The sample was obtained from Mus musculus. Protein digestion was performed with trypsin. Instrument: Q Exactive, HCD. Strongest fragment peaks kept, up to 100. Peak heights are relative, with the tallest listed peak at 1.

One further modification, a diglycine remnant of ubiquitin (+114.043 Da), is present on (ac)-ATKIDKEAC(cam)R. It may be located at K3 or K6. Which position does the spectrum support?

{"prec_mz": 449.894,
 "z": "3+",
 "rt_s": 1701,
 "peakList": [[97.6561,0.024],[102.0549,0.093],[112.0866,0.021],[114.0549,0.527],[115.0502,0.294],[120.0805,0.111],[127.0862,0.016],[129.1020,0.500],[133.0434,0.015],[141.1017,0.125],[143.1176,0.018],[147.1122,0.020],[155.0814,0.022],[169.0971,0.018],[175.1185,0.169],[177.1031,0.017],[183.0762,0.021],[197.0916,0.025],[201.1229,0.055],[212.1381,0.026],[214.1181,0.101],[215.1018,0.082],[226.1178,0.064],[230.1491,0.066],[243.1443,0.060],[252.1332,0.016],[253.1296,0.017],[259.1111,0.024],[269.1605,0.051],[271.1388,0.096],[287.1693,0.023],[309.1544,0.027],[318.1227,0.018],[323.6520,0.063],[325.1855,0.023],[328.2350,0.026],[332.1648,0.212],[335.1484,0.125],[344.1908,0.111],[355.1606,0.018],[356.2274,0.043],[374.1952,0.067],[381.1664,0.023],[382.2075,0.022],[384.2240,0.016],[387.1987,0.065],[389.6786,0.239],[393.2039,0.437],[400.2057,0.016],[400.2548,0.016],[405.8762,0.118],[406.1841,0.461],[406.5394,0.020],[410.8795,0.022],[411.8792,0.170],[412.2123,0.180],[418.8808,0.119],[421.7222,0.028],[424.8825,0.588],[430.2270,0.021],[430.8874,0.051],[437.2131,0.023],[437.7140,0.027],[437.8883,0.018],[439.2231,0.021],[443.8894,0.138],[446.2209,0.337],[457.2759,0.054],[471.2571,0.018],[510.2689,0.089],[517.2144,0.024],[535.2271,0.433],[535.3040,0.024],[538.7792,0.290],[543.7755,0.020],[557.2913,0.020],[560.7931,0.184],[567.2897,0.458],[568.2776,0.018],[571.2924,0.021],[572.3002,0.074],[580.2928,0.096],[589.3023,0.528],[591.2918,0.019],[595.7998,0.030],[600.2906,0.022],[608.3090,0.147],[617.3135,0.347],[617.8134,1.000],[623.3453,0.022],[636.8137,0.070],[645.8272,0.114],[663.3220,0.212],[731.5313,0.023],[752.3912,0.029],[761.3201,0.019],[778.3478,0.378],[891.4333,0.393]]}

y7(2+) at 446.2209, y6 at 778.3478 and y7 at 891.4333 will fit K3 but will not fit K6. The location is K3: (ac)-ATK(gg)IDKEAC(cam)R.

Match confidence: very strong
Ion assignments: y1 = 175.1185 | y2 = 335.1484 | y3 = 406.1841 | y4 = 535.2271 | y5 = 663.3220 | y5(2+) = 332.1648 | y6 = 778.3478 | y6(2+) = 389.6786 | y7 = 891.4333 | y7(2+) = 446.2209 | y8(2+) = 567.2897 | y9(2+) = 617.8134 | y9(3+) = 412.2123 | b1 = 114.0549 | b2 = 215.1018 | y2-NH3 = 318.1227 | y4-H2O = 517.2144 | y4-H2O(2+) = 259.1111 | y5-NH3(2+) = 323.6520 | y6-NH3 = 761.3201 | y6-NH3(2+) = 381.1664 | y7-H2O(2+) = 437.2131 | b2-H2O = 197.0916 | precursor-H2O(3+) = 443.8894 | internal K(gg)I-CO = 328.2350 | internal TK(gg) = 344.1908 | internal K(gg)I = 356.2274 | internal TK(gg)I = 457.2759 | internal K(gg)ID = 471.2571 | internal TK(gg)ID = 572.3002 | Imm-E = 102.0549 | Imm-R-NH3 = 112.0866 | Imm-C(cam) = 133.0434